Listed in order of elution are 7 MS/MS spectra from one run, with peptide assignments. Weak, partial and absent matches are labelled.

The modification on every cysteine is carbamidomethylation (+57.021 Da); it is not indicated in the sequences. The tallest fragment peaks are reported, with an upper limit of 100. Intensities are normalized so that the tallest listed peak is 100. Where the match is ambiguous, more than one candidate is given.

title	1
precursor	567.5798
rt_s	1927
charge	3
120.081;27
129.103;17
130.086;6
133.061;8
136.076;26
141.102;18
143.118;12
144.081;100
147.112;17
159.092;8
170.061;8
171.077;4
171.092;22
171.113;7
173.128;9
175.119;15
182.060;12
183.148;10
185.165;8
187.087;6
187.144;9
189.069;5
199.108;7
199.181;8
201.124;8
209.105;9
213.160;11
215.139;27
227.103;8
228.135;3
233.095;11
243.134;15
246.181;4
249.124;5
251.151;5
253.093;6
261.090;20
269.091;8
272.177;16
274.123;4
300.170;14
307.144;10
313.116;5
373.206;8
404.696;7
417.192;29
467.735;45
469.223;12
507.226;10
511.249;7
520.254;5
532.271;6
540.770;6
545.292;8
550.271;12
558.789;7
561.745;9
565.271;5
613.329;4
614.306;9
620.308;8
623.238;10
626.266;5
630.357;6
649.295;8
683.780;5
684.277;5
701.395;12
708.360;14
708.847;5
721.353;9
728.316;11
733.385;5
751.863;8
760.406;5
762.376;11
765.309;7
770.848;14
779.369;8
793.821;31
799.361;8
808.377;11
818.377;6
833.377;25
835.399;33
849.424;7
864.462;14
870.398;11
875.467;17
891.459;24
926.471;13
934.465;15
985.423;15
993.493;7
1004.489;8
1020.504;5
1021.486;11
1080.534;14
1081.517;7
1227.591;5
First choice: LGYDEHDAACVYMR at M+1 (0.90)
Interpreted peaks: y(1) +R at 175.12, y(3) +YM at 469.22, y(5) +CV at 728.32, y(6) +A at 799.36, y(7) +A at 870.40, y(8) +D at 985.42, y(9)^2+ +H at 561.75, y(10)^2+ +E at 626.27, y(11)^2+ +D at 683.78, y(12)^2+ +Y at 765.31, y(13)^2+ +G at 793.82, b(2) +LG at 171.11, a(2) at 143.12, Imm-Y at 136.08, y(11)^2+ M+1 at 684.28

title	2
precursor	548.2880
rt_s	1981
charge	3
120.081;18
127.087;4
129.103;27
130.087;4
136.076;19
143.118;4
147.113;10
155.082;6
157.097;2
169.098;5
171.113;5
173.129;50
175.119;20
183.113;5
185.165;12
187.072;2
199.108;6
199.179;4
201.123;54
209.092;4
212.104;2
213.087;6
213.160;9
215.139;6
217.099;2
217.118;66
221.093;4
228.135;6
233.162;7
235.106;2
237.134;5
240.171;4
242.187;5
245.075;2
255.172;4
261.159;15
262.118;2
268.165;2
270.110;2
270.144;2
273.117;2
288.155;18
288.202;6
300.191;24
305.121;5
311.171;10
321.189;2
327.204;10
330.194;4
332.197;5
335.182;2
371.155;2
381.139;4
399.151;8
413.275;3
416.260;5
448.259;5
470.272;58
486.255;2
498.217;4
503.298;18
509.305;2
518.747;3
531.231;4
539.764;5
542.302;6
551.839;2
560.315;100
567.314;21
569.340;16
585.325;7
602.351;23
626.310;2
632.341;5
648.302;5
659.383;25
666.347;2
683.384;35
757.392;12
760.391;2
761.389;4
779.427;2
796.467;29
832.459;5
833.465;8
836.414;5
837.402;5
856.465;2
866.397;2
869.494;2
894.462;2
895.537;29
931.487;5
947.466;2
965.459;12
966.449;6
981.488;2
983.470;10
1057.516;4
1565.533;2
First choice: EDLKVPDGEVGSQLR at M+1 (0.99)
Interpreted peaks: y(1) +R at 175.12, y(2) +L at 288.20, y(3) +Q at 416.26, y(4) +S at 503.30, y(5) +G at 560.32, y(6) +V at 659.38, y(6)^2+ at 330.19, y(10) at 1057.52, b(2) +ED at 245.08, b(4) +LK at 486.26, b(5) +V at 585.33, b(9) at 983.47, y(5)-H2O at 542.30, y(6)-H2O^2+ at 321.19, b(5)-H2O at 567.31, b(8)-H2O at 836.41, b(8)-NH3 at 837.40, b(9)-H2O at 965.46, b(9)-NH3 at 966.45, int PDG at 270.11, int GSQ at 273.12, int PDGE at 399.15, int PDGEV at 498.22

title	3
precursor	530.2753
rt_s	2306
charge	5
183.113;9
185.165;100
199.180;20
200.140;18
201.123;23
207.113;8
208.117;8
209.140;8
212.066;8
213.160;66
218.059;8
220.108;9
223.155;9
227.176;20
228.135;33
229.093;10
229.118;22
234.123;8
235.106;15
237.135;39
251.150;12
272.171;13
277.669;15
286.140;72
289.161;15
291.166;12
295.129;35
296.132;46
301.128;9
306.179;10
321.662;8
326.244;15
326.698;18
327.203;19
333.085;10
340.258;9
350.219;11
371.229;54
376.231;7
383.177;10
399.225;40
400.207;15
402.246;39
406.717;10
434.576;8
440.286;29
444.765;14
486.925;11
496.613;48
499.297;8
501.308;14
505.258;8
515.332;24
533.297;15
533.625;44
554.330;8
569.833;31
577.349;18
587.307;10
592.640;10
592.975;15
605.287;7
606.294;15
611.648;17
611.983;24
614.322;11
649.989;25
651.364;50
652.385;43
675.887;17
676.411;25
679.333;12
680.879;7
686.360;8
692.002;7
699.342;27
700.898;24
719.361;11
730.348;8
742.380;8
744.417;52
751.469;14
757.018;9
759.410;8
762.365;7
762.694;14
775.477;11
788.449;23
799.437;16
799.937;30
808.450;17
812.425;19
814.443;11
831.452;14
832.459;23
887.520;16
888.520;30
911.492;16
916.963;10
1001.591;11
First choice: LVINNGSDGCQSVYHLHVHILGGR at M+2 (0.99)
Interpreted peaks: y(3) +GGR at 289.16, y(4) +L at 402.25, y(5) +I at 515.33, y(6) +H at 652.39, y(6)^2+ at 326.70, y(7) +V at 751.47, y(7)^2+ at 376.23, y(8) +H at 888.52, y(8)^2+ at 444.77, y(9) +L at 1001.59, y(9)^2+ at 501.31, y(10)^2+ +H at 569.83, y(11)^2+ +Y at 651.36, y(11)^3+ at 434.58, y(12)^2+ +V at 700.90, y(13)^2+ +S at 744.42, y(13)^3+ at 496.61, y(14)^2+ +Q at 808.45, y(15)^3+ +C at 592.64, y(16)^2+ +G at 916.96, y(16)^3+ at 611.65, y(17)^3+ +D at 649.99, b(2) +LV at 213.16, b(3) +I at 326.24, b(4) +N at 440.29, b(5) +N at 554.33, y(14)-H2O^2+ at 799.44, y(14)-NH3^2+ at 799.94, a(2) at 185.17, int IL-CO at 199.18, int IN-CO at 200.14, int HV-CO at 209.14, int GC at 218.06, int HL-CO at 223.16, int IL at 227.18, int IN at 228.14, int NN at 229.09, int HV at 237.14, int HL at 251.15, int YH at 301.13, int VIN at 327.20, int DGC at 333.09, int LHV at 350.22, y(15)^3+ M+1 at 592.98, y(16)^3+ M+1 at 611.98

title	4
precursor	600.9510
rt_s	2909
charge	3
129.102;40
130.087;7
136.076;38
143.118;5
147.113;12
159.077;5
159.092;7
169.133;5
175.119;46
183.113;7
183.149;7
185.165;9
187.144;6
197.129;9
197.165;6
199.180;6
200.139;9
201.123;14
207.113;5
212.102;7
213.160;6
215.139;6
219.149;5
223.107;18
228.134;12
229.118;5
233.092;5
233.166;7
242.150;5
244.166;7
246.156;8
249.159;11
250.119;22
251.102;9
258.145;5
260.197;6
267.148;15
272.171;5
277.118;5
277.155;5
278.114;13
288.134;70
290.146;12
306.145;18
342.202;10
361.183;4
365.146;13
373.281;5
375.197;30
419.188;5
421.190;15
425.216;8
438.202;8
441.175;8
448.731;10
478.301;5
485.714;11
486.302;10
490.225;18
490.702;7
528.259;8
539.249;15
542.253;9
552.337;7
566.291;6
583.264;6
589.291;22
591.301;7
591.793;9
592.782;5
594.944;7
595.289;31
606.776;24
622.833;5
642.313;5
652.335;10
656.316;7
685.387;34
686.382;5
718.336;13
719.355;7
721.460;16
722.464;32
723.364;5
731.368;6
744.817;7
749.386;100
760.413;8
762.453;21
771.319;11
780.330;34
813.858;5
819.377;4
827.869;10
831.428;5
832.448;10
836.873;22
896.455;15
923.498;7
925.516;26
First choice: KLAFVEDELEVAEDR and a potassium ion in place of a proton (+37.956 Da), position not fixed by the fragments (0.90)
Interpreted peaks: y(1) +R at 175.12, y(2) +D at 290.15, y(3) +E at 419.19, y(4) +A at 490.23, y(5) +V at 589.29, y(6) +E at 718.34, y(7) +L at 831.43, y(12)^2+ at 744.82, y(13)^2+ +A at 780.33, y(14)^2+ +L at 836.87, b(8)^2+ at 485.71, b(9)^2+ +L at 542.25, b(10)^2+ +E at 606.78, b(11)^2+ +V at 656.32, b(14)^2+ +AED at 813.86, y(8)-H2O^2+ at 490.70, y(13)-H2O^2+ at 771.32, y(14)-H2O^2+ at 827.87, p-H2O^3+ at 594.94, int LEV at 342.20

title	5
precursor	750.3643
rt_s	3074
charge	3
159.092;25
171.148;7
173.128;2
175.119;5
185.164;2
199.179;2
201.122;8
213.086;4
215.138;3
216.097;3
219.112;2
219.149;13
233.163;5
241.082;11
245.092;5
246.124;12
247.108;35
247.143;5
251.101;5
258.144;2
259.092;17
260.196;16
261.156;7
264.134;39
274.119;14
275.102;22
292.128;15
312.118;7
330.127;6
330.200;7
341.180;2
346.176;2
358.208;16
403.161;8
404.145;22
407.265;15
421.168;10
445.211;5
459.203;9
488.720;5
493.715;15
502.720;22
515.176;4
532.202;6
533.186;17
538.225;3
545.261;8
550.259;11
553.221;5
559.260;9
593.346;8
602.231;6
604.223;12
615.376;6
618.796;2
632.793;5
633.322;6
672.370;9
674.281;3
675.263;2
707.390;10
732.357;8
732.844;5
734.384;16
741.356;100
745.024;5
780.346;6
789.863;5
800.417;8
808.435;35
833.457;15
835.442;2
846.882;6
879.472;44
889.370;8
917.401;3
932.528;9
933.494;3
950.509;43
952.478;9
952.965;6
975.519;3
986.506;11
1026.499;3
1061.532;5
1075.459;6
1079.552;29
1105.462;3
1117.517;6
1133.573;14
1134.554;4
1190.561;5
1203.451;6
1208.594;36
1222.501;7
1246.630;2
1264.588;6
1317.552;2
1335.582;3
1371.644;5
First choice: CTPLM(+15.99)KQYEEAATNWFIK at M+3 (0.98)
Interpreted peaks: y(2) +IK at 260.20, y(3) +F at 407.27, y(4) +W at 593.35, y(5) +N at 707.39, y(6) +T at 808.44, y(7) +A at 879.47, y(8) +A at 950.51, y(9) +E at 1079.55, y(10) +E at 1208.59, y(9)-H2O at 1061.53, y(12)-H2O^2+ at 741.36, int EEA-H2O at 312.12, int EEA at 330.13, int QYE-H2O at 403.16, int QYE at 421.17, Imm-W at 159.09

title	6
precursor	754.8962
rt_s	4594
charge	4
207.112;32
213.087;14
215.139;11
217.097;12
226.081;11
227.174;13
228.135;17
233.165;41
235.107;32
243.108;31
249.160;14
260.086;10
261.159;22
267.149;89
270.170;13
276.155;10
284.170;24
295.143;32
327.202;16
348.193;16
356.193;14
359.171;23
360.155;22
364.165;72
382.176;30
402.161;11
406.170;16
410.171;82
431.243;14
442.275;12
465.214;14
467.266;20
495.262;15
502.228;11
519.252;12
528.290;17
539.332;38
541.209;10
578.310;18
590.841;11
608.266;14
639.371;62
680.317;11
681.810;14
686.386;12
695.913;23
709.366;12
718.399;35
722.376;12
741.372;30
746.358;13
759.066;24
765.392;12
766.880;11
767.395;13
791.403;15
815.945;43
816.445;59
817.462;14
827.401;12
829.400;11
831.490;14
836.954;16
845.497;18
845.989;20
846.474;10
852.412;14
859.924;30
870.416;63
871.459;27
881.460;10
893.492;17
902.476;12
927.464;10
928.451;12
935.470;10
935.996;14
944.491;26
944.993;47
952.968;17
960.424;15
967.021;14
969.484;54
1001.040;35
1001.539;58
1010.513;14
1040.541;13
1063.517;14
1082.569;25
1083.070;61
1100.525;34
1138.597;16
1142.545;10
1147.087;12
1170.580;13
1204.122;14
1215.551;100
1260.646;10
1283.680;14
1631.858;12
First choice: FSFILNQ(+0.98)YIEQPHLIDSHISELLEK at M+2 (0.40) / FSFILN(+0.98)QYIEQPHLIDSHISELLEK at M+2 (0.25) / FSFILNQYIEQ(+0.98)PHLIDSHISELLEK at M+2 (0.20) / FSFILNQYIEQPHLIDSHISELLEK at M+3 (0.05)
The extra dalton could be deamidation or an isotope peak.
Interpreted peaks under the best match: y(2) +EK at 276.16, y(6) at 718.40, y(7) +I at 831.49, y(9)^2+ +SH at 528.29, y(10) +D at 1170.58, y(11) +I at 1283.68, y(14)^2+ +PHL at 815.95, y(16)^2+ +EQ at 944.49, y(17)^2+ +I at 1001.04, y(18)^2+ +Y at 1082.57, y(19)^2+ +Q(+0.98) at 1147.09, y(20)^2+ +N at 1204.12, y(21)^2+ +L at 1260.65, b(2) +FS at 235.11, b(3) +F at 382.18, b(4) +I at 495.26, b(6) +LN at 722.38, y(15)-NH3^2+ at 871.46, y(16)-NH3^2+ at 936.00, b(2)-H2O at 217.10, b(3)-H2O at 364.17, a(2) at 207.11, a(4) at 467.27, int SFI at 348.19, y(14)^2+ M+1 at 816.45, y(16)^2+ M+1 at 944.99, y(17)^2+ M+1 at 1001.54, y(18)^2+ M+1 at 1083.07

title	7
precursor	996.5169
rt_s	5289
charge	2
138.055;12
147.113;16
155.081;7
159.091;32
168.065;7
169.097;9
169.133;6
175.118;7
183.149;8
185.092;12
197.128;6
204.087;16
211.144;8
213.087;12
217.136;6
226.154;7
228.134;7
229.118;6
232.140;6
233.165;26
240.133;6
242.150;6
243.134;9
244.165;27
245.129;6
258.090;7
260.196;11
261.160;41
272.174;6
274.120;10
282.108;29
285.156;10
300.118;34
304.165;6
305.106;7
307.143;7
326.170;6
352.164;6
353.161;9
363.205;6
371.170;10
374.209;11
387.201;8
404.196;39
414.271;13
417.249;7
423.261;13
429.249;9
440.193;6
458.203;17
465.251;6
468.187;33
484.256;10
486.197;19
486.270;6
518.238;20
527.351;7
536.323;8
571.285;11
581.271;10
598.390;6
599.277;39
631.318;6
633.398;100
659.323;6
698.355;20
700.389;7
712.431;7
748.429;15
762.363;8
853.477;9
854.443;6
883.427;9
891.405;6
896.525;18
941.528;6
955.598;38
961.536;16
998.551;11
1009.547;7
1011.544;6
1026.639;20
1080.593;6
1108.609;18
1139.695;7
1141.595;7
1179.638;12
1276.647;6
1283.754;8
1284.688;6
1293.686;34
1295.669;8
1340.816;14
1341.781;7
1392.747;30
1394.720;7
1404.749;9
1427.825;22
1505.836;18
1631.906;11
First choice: DPSWLVNAFNVDPLYLK at M+1 (0.99)
Interpreted peaks: y(1) +K at 147.11, y(2) +L at 260.20, y(3) +Y at 423.26, y(5) +PL at 633.40, y(6) +D at 748.43, y(8) +NV at 961.54, y(9) +F at 1108.61, y(10) +A at 1179.64, y(11) +N at 1293.69, y(12) +V at 1392.75, y(13) +L at 1505.84, b(2) +DP at 213.09, b(3) +S at 300.12, b(4) +W at 486.20, b(5) +L at 599.28, b(6) +V at 698.36, b(8) +NA at 883.43, y(11)-NH3 at 1276.65, b(3)-H2O at 282.11, b(4)-H2O at 468.19, b(5)-H2O at 581.27, a(2) at 185.09, a(4) at 458.20, a(5) at 571.29, int PL-CO at 183.15, int PL at 211.14, int SW at 274.12, int VNA at 285.16, int DPL at 326.17, int PSW-H2O at 353.16, int PSW at 371.17, int PLY at 374.21, int SWL at 387.20, int PSWL at 484.26, int SWLV at 486.27, Imm-W at 159.09

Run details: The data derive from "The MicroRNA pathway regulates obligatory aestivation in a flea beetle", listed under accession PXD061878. Organism of origin: Psylliodes chrysocephalus. Experimental condition: material: whole body, adult females (pool of 4). Proteins were cut into peptides with trypsin. Which instrument and fragmentation? Q Exactive and HCD.